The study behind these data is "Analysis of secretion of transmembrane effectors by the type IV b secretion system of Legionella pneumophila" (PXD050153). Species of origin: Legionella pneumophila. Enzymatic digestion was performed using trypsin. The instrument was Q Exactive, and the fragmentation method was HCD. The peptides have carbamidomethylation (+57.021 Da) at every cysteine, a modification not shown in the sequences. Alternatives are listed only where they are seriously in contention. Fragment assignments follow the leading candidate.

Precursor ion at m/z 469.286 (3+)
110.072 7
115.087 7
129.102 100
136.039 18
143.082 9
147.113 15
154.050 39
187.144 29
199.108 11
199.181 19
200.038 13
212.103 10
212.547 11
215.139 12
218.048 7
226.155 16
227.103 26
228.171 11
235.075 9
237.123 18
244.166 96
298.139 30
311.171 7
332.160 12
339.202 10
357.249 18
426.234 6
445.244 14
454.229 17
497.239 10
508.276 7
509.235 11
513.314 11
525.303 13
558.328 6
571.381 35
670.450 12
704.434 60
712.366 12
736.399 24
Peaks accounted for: 129.102: y1-H2O, 244.166: y2, 571.381: y5, 298.139: PEA internal, 736.399: b7, 357.249: y3, 226.155: y2-H2O, 147.113: y1, 525.303: b5, 670.450: y6, 509.235: PEAPN internal, 228.171: b2, 508.276: b5-NH3, 311.171: PNV internal, 426.234: KPEA internal
Leading candidate: VKPEAPNVTLLPK
Estimated probability: 0.99
Other candidates: none
Modified residues: none
Calculated mass: 1404.8341 Da
Explained intensity: 50%
Bonds covered: 7 of 12
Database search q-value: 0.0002
Protein: DotC (dotC, A0A128XJK1)
Position in protein: 156-168
Taxon: Legionella pneumophila
Precursor neutral mass: 1404.836 Da
Cleavage: one end was not made by the enzyme
Order not fixed by the main ion series: V1-K2, P3-A5, P6-N7, T9-L10